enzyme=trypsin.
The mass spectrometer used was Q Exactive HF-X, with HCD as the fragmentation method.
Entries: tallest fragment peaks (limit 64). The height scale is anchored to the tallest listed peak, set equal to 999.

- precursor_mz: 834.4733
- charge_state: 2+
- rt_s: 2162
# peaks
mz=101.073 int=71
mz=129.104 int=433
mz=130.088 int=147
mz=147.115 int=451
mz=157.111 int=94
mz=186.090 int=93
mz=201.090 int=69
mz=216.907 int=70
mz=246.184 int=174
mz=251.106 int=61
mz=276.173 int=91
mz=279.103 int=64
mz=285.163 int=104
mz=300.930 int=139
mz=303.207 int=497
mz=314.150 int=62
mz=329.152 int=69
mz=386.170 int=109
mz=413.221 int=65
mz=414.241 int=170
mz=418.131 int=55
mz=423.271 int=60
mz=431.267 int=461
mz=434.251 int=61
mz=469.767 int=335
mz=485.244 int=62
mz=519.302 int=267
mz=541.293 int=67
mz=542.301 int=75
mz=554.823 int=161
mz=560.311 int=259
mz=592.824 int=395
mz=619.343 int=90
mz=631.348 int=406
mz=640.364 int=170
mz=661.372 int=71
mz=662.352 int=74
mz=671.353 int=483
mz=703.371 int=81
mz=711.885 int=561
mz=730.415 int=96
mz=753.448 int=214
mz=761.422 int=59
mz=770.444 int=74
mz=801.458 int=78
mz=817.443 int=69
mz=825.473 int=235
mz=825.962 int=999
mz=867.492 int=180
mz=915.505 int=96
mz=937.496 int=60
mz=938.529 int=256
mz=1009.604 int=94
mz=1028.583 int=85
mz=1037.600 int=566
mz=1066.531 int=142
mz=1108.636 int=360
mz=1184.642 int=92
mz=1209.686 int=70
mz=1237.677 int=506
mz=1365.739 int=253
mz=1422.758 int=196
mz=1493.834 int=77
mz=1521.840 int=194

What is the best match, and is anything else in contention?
{"RQQQVLNAVAEQGVK": "high"}

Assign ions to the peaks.
y1 +K (147.115); y2 +V (246.184); y3 +G (303.207); y4 +Q (431.267); y5 +E (560.311); y6 +A (631.348); y7 +V (730.415); y8 +A (801.458); y9 +N (915.505); y10 +L (1028.583); b4 (541.293); b5 +V (640.364); b6 +L (753.448); b7 +N (867.492); b7++ (434.251); b8 +A (938.529); b8++ (469.767); b9 +V (1037.600); b9++ (519.302); b10 +A (1108.636); b10++ (554.823); b11 +E (1237.677); b11++ (619.343); b12 +Q (1365.739); b13 +G (1422.758); b13++ (711.885); b14 +V (1521.840); b14++ (761.422); y1-H2O (129.104); y1-NH3 (130.088); y4-NH3 (414.241); y5-H2O (542.301); y14-H2O (1493.834); b13-NH3++ (703.371); a9 (1009.604); a11 (1209.686); precursor-H2O++ (825.473); precursor-NH3++ (825.962); NA internal (186.090); AE internal (201.090); AEQ internal (329.152); AEQG internal (386.170); imm Q (101.073)